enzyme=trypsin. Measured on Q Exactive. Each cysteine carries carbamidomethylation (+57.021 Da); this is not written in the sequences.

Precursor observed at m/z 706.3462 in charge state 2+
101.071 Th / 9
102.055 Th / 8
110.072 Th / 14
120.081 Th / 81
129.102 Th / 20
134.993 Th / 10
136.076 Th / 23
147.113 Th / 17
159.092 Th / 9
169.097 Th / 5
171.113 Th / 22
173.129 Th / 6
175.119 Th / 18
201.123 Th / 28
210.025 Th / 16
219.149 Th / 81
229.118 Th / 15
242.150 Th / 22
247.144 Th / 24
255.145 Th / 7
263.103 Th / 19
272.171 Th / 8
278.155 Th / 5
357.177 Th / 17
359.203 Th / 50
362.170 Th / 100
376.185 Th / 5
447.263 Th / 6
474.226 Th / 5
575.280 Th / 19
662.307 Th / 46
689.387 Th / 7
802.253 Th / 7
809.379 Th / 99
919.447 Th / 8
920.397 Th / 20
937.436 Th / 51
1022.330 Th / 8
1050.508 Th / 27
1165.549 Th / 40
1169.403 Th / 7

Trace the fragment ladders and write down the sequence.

Neutral mass 1410.678 Da (precursor m/z 706.3462, 2+).

Beginning at water plus a proton (19.018), read the y ions from the C-terminus:
y1 175.119: +156.101 = R
y2 272.171: +97.052 = P
y3 359.203: +87.032 = S
y4 474.226: +115.023 = D
y5 575.280: +101.054 = T
y6 662.307: +87.027 = S
y7 809.379: +147.072 = F
y8 937.436: +128.057 = Q
y9 1050.508: +113.072 = L/I
y10 1165.549: +115.041 = D
MH+ minus the last y ion: 246.14 = a gap, perhaps F + V

b series, reading in from the N-terminus, initial value a proton (1.007):
b2 247.144: +246.137 = a gap, perhaps F + V
b3 362.170: +115.026 = D

Combined: <246.137>DLQFSTDSPR. These steps give only the mass of each gap. L = Leu or Ile.

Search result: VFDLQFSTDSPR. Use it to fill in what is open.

Gap 246.137 -> VF (246.137)
The whole peptide comes to 1410.678 Da, against 1410.678 measured.

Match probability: 99%
Labelled peaks:
- Imm-Q, 101.071
- Imm-F, 120.081
- y1, 175.119
- internal-DL-CO, 201.123
- a2, 219.149
- internal-DL, 229.118
- internal-LQ, 242.150
- b2, 247.144
- y2-NH3, 255.145
- internal-FD, 263.103
- y2, 272.171
- internal-DLQ, 357.177
- y3, 359.203
- b3, 362.170
- internal-FDL, 376.185
- y4, 474.226
- y5, 575.280
- y6, 662.307
- y7, 809.379
- y8, 937.436
- y9, 1050.508
- y10, 1165.549